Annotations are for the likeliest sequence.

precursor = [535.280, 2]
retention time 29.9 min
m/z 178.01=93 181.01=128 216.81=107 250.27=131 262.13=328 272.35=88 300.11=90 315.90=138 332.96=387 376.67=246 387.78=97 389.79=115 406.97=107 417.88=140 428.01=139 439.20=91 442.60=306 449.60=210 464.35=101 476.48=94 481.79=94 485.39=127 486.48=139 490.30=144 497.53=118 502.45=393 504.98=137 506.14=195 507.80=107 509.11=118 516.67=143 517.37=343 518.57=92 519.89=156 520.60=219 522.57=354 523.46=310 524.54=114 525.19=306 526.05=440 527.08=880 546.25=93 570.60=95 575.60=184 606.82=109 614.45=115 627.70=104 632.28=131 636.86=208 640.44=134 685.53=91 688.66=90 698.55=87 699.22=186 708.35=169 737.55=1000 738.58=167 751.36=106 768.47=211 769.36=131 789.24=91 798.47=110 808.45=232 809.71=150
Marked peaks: {"262.13": "b2", "272.35": "y2", "332.96": "b3", "525.19": "b5-H2O", "526.05": "precursor-H2O++", "640.44": "y6 or b6", "737.55": "y7", "738.58": "y7 isotope", "798.47": "b8", "808.45": "y8"}
Call: NM(ox)APLPSAPR
Certainty: 98%
Explained intensity: 26%
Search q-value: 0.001
Measured neutral mass: 1068.545 Da

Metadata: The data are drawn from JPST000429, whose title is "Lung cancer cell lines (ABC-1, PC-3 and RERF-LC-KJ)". organism=Homo sapiens. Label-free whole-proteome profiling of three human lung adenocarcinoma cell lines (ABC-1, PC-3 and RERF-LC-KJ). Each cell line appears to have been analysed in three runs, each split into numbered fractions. The sample: strain: ABC-1; material: cells; health: lung adenocarcinoma. The proteins had been digested by trypsin. Spectra were acquired by CID fragmentation; the instrument was LTQ Orbitrap. Fragment m/z values are accurate only to about 0.5.